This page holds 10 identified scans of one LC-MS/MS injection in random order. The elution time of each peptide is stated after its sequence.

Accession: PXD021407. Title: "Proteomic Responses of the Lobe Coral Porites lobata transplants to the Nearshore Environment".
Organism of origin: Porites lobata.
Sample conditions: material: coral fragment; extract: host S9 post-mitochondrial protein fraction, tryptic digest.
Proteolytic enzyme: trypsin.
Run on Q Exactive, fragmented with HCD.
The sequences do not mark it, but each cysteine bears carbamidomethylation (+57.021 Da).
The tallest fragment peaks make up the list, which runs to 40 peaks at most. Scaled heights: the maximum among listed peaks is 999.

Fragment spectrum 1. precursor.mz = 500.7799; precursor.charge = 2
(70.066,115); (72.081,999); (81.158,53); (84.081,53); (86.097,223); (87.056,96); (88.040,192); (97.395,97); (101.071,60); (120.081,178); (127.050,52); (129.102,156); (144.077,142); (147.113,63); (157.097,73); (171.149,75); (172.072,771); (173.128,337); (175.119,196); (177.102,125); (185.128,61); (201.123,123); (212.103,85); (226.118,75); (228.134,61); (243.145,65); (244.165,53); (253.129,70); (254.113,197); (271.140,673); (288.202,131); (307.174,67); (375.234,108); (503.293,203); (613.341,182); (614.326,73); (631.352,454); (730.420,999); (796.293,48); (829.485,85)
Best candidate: NGVVQQSLR, very high, 99%
What each peak is: 175.12 is y1+ +R, 288.20 is y2+ +L, 375.23 is y3+ +S, 503.29 is y4+ +Q, 631.35 is y5+ +Q, 730.42 is y6+ +V, 829.49 is y7+ +V, 172.07 is b2+ +NG, 271.14 is b3+ +V, 613.34 is y5-H2O+, 614.33 is y5-NH3+, 307.17 is y5-H2O++, 253.13 is b3-H2O+, 254.11 is b3-NH3+, 87.06 is a1+, 144.08 is a2+, 243.15 is a3+, 129.10 is int. GV-CO, 157.10 is int. GV, 173.13 is int. SL-CO, 201.12 is int. SL, 228.13 is int. VQ, 72.08 is immonium V, 86.10 is immonium L/I, 101.07 is immonium Q
Eluted at 29.1 min

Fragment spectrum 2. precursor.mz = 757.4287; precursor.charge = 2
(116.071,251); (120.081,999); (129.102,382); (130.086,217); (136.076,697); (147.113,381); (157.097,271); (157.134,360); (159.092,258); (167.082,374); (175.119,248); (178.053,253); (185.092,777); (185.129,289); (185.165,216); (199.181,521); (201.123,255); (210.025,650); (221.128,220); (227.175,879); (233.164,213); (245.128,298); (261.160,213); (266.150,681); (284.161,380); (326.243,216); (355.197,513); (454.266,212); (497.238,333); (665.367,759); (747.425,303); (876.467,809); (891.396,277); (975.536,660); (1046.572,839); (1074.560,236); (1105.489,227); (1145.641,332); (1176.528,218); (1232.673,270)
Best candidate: IAPSVAVETVESALK, very high, 99%
What each peak is: 147.11 is y1+ +K, 747.43 is y7+, 876.47 is y8+ +E, 975.54 is y9+ +V, 1046.57 is y10+ +A, 1145.64 is y11+ +V, 1232.67 is y12+ +S, 665.37 is y13++ +P, 185.13 is b2+ +IA, 129.10 is y1-H2O+, 130.09 is y1-NH3+, 157.13 is a2+, 266.15 is int. PSV-H2O, 284.16 is int. PSV, 355.20 is int. APSV, 454.27 is int. PSVAV
Eluted at 75.9 min

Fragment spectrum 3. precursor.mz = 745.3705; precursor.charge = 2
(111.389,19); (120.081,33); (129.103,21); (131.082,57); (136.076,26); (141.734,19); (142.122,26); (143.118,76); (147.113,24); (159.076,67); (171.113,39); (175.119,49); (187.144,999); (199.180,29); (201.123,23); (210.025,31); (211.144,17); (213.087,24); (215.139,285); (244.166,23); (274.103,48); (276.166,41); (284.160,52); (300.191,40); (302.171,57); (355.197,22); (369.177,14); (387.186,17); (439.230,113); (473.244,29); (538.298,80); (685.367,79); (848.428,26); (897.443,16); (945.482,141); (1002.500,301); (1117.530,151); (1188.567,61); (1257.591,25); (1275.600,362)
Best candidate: TISADGPYFVYTR, very high, 99%
What each peak is: 175.12 is y1+ +R, 276.17 is y2+ +T, 439.23 is y3+ +Y, 538.30 is y4+ +V, 685.37 is y5+ +F, 848.43 is y6+ +Y, 945.48 is y7+ +P, 473.24 is y7++, 1002.50 is y8+ +G, 1117.53 is y9+ +D, 1188.57 is y10+ +A, 1275.60 is y11+ +S, 215.14 is b2+ +TI, 302.17 is b3+ +S, 1257.59 is y11-H2O+, 284.16 is b3-H2O+, 355.20 is b4-H2O+, 187.14 is a2+, 131.08 is int. SA-CO, 159.08 is int. SA, 201.12 is int. IS, 274.10 is int. SAD, 387.19 is int. ISAD, 120.08 is immonium F, 136.08 is immonium Y
Eluted at 60.2 min

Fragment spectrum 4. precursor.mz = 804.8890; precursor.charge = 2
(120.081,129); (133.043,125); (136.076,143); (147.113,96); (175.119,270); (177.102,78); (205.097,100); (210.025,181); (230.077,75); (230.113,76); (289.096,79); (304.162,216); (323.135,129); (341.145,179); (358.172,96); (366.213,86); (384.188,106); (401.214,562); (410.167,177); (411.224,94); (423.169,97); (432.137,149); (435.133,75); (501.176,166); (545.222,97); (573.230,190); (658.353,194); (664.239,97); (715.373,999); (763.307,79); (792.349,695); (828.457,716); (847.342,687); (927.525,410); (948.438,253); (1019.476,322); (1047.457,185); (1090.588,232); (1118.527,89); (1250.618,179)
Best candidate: ETQCYVIGGSIPER, very high, 99%
What each peak is: 175.12 is y1+ +R, 304.16 is y2+ +E, 401.21 is y3+ +P, 658.35 is y6+ +GSI, 715.37 is y7+ +G, 828.46 is y8+ +I, 927.53 is y9+ +V, 1090.59 is y10+ +Y, 1250.62 is y11+ +C, 384.19 is y3-NH3+, 341.15 is b3-H2O+, 501.18 is b4-H2O+, 664.24 is b5-H2O+, 763.31 is b6-H2O+, 230.11 is int. TQ, 289.10 is int. QC, 423.17 is int. CYV, 133.04 is immonium C(cam), 136.08 is immonium Y
Eluted at 49.6 min

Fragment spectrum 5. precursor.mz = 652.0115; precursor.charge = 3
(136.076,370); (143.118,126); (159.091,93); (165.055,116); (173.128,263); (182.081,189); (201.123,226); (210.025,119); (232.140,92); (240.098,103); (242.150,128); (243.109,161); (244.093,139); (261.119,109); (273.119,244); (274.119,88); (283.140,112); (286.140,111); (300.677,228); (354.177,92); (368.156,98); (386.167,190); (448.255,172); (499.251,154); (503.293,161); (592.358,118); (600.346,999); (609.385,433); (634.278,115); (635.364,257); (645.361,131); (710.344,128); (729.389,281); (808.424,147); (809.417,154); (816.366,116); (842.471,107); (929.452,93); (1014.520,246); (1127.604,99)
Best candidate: (+42.01)-ASGQIQTVLGDIEPSALGR, very high, 99%
What each peak is: 232.14 is y2+ +GR, 503.29 is y5+ +SAL, 600.35 is y6+ +P, 300.68 is y6++, 729.39 is y7+ +E, 842.47 is y8+ +I, 1014.52 is y10+ +GD, 1127.60 is y11+ +L, 386.17 is b4+, 499.25 is b5+ +I, 240.10 is b3-H2O+, 368.16 is b4-H2O+, 710.34 is b7-H2O+, 809.42 is b8-H2O+, 173.13 is int. TV-CO, 201.12 is int. TV, 242.15 is int. QI, 273.12 is int. SGQ, 286.14 is int. LGD
Eluted at 84.7 min

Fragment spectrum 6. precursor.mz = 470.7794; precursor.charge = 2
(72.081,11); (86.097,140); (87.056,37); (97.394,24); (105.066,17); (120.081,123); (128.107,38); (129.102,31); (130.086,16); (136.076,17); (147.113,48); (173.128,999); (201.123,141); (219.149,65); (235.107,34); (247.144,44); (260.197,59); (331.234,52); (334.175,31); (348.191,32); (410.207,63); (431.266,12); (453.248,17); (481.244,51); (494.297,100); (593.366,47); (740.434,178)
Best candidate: SIFVYALK, very high, 99%
What each peak is: 147.11 is y1+ +K, 260.20 is y2+ +L, 331.23 is y3+ +A, 494.30 is y4+ +Y, 593.37 is y5+ +V, 740.43 is y6+ +F, 201.12 is b2+ +SI, 348.19 is b3+ +F, 129.10 is y1-H2O+, 130.09 is y1-NH3+, 173.13 is a2+, 219.15 is int. FV-CO, 235.11 is int. YA, 247.14 is int. FV, 334.18 is int. VYA, 410.21 is int. FVY, 481.24 is int. FVYA, 72.08 is immonium V, 86.10 is immonium L/I, 120.08 is immonium F, 136.08 is immonium Y
Eluted at 63.3 min

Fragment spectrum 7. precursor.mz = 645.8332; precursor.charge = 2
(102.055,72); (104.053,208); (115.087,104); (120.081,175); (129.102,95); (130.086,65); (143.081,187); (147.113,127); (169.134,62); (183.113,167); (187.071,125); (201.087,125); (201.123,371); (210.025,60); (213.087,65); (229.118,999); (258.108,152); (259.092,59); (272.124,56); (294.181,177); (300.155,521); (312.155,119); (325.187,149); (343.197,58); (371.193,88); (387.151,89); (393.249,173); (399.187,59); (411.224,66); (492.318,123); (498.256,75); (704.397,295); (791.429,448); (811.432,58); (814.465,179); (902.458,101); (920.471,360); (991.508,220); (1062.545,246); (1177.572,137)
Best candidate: IDAAESPDVVFK, very high, 99%
What each peak is: 147.11 is y1+ +K, 294.18 is y2+ +F, 393.25 is y3+ +V, 492.32 is y4+ +V, 704.40 is y6+ +PD, 791.43 is y7+ +S, 920.47 is y8+ +E, 991.51 is y9+ +A, 1062.55 is y10+ +A, 1177.57 is y11+ +D, 229.12 is b2+ +ID, 300.16 is b3+ +A, 371.19 is b4+ +A, 129.10 is y1-H2O+, 130.09 is y1-NH3+, 902.46 is y8-H2O+, 201.12 is a2+, 343.20 is a4+, 115.09 is int. AA-CO, 143.08 is int. AA, 187.07 is int. DA, 201.09 is int. AE, 213.09 is int. PD, 258.11 is int. DAA, 272.12 is int. AAE, 312.16 is int. PDV, 387.15 is int. DAAE, 399.19 is int. SPDV, 411.22 is int. PDVV, 102.06 is immonium E, 120.08 is immonium F
Eluted at 51.7 min

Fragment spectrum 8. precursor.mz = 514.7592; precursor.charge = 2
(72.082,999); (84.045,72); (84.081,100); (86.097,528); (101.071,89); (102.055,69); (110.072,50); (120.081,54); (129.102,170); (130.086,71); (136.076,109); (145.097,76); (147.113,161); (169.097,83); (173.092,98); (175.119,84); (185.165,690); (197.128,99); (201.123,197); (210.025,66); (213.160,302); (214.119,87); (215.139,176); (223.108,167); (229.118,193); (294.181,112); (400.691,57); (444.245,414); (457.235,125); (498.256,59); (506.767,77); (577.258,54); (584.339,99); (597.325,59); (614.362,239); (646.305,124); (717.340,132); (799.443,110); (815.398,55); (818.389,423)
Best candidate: VNAM(+15.99)VSTYK, very high, 99%
What each peak is: 147.11 is y1+ +K, 498.26 is y4+ +STY, 597.33 is y5+ +V, 815.40 is y7+ +AM(+15.99), 214.12 is b2+ +VN, 129.10 is y1-H2O+, 130.09 is y1-NH3+, 72.08 is immonium V, 84.08 is immonium K-NH3, 136.08 is immonium Y
Eluted at 26.3 min

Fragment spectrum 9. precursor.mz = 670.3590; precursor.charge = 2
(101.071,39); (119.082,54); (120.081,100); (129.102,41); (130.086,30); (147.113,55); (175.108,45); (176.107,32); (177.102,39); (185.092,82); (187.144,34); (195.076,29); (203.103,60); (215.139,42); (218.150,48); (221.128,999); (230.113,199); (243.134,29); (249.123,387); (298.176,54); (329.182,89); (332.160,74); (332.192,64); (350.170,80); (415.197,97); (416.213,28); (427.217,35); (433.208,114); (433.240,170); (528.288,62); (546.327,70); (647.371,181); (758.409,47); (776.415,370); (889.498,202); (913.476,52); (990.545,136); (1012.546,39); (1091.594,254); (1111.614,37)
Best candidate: TFTTIETITNAK, very high, 99%
What each peak is: 147.11 is y1+ +K, 218.15 is y2+ +A, 332.19 is y3+ +N, 433.24 is y4+ +T, 546.33 is y5+ +I, 647.37 is y6+ +T, 776.42 is y7+ +E, 889.50 is y8+ +I, 990.55 is y9+ +T, 1091.59 is y10+ +T, 249.12 is b2+ +TF, 350.17 is b3+ +T, 129.10 is y1-H2O+, 130.09 is y1-NH3+, 416.21 is y4-NH3+, 758.41 is y7-H2O+, 332.16 is b3-H2O+, 433.21 is b4-H2O+, 221.13 is a2+, 175.11 is int. TT-CO, 185.09 is int. TT-H2O, 187.14 is int. TI-CO, 203.10 is int. TT, 215.14 is int. TI, 243.13 is int. IE, 120.08 is immonium F
Apparently also in the isolation window: TQVVAGTNYFIK [z=2] - 230.11 is b2+, 329.18 is b3+, 913.48 is y8+, 1012.55 is y9+, 1111.61 is y10+
Eluted at 54.1 min

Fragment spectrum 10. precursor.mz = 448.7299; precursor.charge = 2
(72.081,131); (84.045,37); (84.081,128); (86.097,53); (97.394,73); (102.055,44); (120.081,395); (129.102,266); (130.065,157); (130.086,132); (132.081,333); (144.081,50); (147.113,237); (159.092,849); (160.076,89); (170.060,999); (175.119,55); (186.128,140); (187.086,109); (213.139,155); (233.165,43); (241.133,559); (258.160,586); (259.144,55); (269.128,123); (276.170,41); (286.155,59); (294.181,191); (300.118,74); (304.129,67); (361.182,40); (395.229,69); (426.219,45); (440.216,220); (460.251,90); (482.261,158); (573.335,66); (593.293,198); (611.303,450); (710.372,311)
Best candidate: WVESTFK, very high, 99%
What each peak is: 147.11 is y1+ +K, 294.18 is y2+ +F, 395.23 is y3+ +T, 482.26 is y4+ +S, 611.30 is y5+ +E, 710.37 is y6+ +V, 286.16 is b2+ +WV, 129.10 is y1-H2O+, 130.09 is y1-NH3+, 276.17 is y2-H2O+, 593.29 is y5-H2O+, 258.16 is a2+, 440.22 is prec-NH3++, 72.08 is immonium V, 84.05 is immonium E-H2O, 84.08 is immonium K-NH3, 102.06 is immonium E, 120.08 is immonium F, 159.09 is immonium W
Eluted at 42.9 min